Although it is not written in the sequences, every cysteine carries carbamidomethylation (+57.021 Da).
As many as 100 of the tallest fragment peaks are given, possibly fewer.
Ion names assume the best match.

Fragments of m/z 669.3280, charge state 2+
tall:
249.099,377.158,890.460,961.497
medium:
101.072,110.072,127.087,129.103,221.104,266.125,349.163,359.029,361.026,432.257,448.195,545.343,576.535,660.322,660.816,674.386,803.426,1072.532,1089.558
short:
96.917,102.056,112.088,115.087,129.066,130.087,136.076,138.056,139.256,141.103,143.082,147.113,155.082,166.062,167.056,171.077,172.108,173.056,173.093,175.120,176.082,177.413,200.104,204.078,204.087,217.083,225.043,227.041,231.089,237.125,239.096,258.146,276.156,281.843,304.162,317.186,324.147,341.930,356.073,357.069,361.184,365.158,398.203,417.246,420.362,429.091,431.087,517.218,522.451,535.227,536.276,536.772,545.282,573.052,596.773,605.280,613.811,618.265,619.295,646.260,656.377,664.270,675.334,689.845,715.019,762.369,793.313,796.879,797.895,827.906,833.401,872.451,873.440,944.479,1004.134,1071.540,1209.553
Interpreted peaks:
y1 +K: 147.11
y2 +E: 276.16
y3 +R: 432.26
y4 +I: 545.34
y5 +E: 674.39
y6 +E: 803.43
y7 +S: 890.46
y8 +A: 961.50
y9 +Q: 1089.56
y9^2: 545.28
y10^2 +H: 613.81
b2 +[Gln->pyro-Glu]-QH: 249.10
b3 +Q: 377.16
b4 +A: 448.20
b5 +S: 535.23
b6 +E: 664.27
b7 +E: 793.31
y1-H2O: 129.10
y1-NH3: 130.09
y2-H2O: 258.15
y5-H2O: 656.38
y7-H2O: 872.45
y7-NH3: 873.44
y8-NH3: 944.48
y9-H2O: 1071.54
y9-NH3: 1072.53
y9-H2O^2: 536.28
y9-NH3^2: 536.77
b2-H2O: 231.09
b5-H2O: 517.22
b6-H2O: 646.26
a2: 221.10
a3: 349.16
precursor-H2O^2: 660.32
precursor-NH3^2: 660.82
int. QA-CO: 172.11
int. QA: 200.10
int. SE: 217.08
int. HQ: 266.13
imm(Q): 101.07
imm(E): 102.06
imm(H): 110.07
imm(R-NH3): 112.09
Matches:
1. [Gln->pyro-Glu]-QHQASEEIREK (99%)
Modified residues: cyclisation to pyroglutamate on the N-terminus
Elemental formula: C55H88N18O21
Mass error: +3.2 ppm
Matched intensity: 71%
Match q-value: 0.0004
From protein: Spectrin beta chain, erythrocytic (SPTB, P11277)
Measured neutral mass: 1336.641 Da

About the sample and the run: Sample organism: Homo sapiens. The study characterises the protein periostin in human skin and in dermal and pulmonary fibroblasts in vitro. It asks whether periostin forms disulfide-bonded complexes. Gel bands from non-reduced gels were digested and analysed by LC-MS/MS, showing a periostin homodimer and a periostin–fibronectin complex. Digestion: trypsin. Acquired on Orbitrap Eclipse with HCD.